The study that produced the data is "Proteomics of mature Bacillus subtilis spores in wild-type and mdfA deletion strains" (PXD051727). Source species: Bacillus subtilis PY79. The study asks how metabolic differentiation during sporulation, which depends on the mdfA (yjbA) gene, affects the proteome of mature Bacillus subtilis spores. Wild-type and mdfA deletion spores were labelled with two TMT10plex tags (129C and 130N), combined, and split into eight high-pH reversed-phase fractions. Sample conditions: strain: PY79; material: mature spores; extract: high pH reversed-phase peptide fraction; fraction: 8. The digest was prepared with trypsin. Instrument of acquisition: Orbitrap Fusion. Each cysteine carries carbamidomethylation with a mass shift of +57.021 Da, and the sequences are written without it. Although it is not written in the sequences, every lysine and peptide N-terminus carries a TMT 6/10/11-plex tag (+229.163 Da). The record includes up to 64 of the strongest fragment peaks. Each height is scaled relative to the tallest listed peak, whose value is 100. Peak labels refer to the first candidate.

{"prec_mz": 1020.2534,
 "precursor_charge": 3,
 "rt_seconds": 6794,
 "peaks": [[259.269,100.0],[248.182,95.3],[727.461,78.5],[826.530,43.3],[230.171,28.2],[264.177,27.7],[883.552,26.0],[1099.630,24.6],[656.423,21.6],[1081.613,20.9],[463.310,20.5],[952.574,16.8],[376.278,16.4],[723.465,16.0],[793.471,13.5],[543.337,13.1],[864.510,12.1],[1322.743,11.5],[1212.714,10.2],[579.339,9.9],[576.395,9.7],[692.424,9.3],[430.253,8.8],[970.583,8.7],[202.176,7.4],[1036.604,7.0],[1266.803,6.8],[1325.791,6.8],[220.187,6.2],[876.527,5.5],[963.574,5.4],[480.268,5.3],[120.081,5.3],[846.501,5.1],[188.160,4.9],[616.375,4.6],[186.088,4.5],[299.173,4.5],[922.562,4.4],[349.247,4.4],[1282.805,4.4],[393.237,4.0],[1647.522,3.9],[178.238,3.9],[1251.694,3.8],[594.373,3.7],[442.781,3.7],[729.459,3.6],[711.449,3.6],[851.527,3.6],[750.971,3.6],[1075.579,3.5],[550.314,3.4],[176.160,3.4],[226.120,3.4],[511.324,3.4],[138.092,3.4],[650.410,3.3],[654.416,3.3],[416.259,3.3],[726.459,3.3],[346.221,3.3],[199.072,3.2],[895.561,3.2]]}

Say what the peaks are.
120.081: imm F; 186.088: int(GQ); 230.171: whole tag; 299.173: int(LGQ); 376.278: y1; 430.253: b2; 463.310: y2; 543.337: b3; 576.395: y3; 656.423: b4; 723.465: y4; 727.461: b5; 826.530: b6; 851.527: y5; 883.552: b7; 922.562: y6; 952.574: b8-18; 970.583: b8; 1036.604: y7; 1081.613: b9-18; 1099.630: b9; 1212.714: b10; 1251.694: y9; 1322.743: y10; 1325.791: b11

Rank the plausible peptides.
1. AEIIAVGSELLLGQIANTNAQFISK 99%

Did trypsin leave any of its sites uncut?
Missed sites: 0.

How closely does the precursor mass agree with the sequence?
With a calculated m/z of 1020.2566, the error comes to -3.1 ppm.